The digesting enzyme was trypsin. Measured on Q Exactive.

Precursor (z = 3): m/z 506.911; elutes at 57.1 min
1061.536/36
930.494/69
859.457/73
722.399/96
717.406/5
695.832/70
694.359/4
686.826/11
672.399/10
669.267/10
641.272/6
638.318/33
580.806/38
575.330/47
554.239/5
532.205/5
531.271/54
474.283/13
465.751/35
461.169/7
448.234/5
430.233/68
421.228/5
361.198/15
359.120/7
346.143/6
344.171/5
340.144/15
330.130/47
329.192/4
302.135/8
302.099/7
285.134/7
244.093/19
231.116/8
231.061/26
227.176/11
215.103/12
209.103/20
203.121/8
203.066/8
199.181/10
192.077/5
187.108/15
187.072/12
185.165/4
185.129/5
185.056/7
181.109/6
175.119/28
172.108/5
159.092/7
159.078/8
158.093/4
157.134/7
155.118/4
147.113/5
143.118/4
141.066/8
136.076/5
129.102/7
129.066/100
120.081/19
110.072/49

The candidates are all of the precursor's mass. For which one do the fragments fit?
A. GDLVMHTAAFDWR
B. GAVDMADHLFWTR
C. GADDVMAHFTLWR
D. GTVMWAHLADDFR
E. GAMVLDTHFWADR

C. b and y ions that find a matching peak: 3 for A, 6 for B, 17 for C, 2 for D and 3 for E.

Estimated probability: 99%
Marked peaks:
Imm-H	110.072
Imm-F	120.081
b2	129.066
y1-NH3	158.093
int(AD-CO)	159.078
Imm-W	159.092
y1	175.119
int(AH-CO)	181.109
int(AD)	187.072
int(DV-CO)	187.108
int(DD-CO)	203.066
int(VM-CO)	203.121
int(AH)	209.103
int(DV)	215.103
int(DD)	231.061
int(VM)	231.116
b3	244.093
int(HF)	285.134
int(ADD)	302.099
int(DDV)	330.130
int(MAH)	340.144
y2-NH3	344.171
int(DVM)	346.143
b4	359.120
y2	361.198
y6-H2O^2	421.228
y6^2	430.233
int(DDVM)	461.169
y7^2	465.751
y3	474.283
y8^2	531.271
y4	575.330
y9^2	580.806
y10^2	638.318
y11-H2O^2	686.826
y11^2	695.832
y5	722.399
y6	859.457
y7	930.494
y8	1061.536